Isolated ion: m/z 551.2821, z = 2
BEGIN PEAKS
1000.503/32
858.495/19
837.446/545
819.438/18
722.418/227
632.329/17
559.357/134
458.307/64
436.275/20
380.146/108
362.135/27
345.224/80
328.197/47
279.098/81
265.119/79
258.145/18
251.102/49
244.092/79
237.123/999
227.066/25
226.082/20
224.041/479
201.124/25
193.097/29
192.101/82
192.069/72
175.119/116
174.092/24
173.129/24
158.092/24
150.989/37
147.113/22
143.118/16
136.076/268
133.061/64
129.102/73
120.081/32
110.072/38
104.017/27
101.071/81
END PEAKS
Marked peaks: 175.119 [y1 +R], 345.224 [y3 +GI], 458.307 [y4 +I], 559.357 [y5 +T], 722.418 [y6 +Y], 837.446 [y7 +D], 1000.503 [y8 +Y], 265.119 [b2 +TY], 380.146 [b3 +D], 158.092 [y1-NH3], 328.197 [y3-NH3], 819.438 [y7-H2O], 362.135 [b3-H2O], 237.123 [a2], 251.102 [int. YD-CO], 279.098 [int. YD], 136.076 [Y immonium]
Rank 1: TYDYTIGIR
Confidence: high, 99%
Elemental formula: C50H76N12O16 | Calculated mass: 1100.5502 Da | Precursor mass error: -0.5 ppm | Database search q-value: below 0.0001 | Protein's organism: Bacillus subtilis

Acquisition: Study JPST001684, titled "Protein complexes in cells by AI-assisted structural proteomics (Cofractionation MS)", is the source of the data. Species of origin: Bacillus subtilis subsp. subtilis str. 168. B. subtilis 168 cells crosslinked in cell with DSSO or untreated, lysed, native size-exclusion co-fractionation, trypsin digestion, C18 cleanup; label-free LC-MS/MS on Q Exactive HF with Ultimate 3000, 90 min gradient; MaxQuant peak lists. Sample details: strain: 168. Digestion protease: trypsin.